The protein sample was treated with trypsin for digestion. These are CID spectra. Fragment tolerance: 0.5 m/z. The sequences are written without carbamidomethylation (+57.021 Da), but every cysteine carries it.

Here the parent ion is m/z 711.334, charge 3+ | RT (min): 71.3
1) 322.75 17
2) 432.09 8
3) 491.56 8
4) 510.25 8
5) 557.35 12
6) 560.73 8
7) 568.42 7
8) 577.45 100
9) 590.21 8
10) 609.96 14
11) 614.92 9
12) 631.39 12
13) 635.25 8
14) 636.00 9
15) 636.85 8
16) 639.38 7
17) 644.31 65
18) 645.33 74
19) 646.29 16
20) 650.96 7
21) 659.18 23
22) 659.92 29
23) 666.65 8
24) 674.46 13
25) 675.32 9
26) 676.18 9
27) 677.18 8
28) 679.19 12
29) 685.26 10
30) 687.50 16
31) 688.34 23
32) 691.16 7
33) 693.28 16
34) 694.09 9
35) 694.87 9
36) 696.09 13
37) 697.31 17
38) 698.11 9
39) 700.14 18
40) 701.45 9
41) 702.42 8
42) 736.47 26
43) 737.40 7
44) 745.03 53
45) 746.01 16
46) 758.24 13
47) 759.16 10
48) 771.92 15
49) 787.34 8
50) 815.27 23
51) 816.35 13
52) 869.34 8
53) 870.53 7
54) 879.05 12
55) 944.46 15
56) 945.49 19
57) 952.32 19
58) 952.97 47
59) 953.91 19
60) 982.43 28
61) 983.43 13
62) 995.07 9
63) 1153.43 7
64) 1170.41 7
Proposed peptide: DIFDVEGHVTGFGNPDWAR
Conf.: secure
Formula: C96H134N26O30; Cleavages seen: 10 of 18; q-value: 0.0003; Precursor neutral mass: 2130.980 Da; Residues whose order the peaks leave open: D1-I2, D4-V5, E6-V9, P15-D16, W17-R19
Fragment ions:
- y3, 432.09
- y5, 644.31
- y5 2+, 322.75
- y6, 758.24
- y7, 815.27
- y9 2+, 510.25
- y10 2+, 560.73
- y14 2+, 771.92
- y16 2+, 879.05
- y17 2+, 952.32
- y17 3+, 635.25
- b5, 590.21
- b10 2+, 557.35
- b11, 1170.41
- b12 2+, 659.18
- b14 2+, 745.03
- a6, 691.16
- y7 M+1, 816.35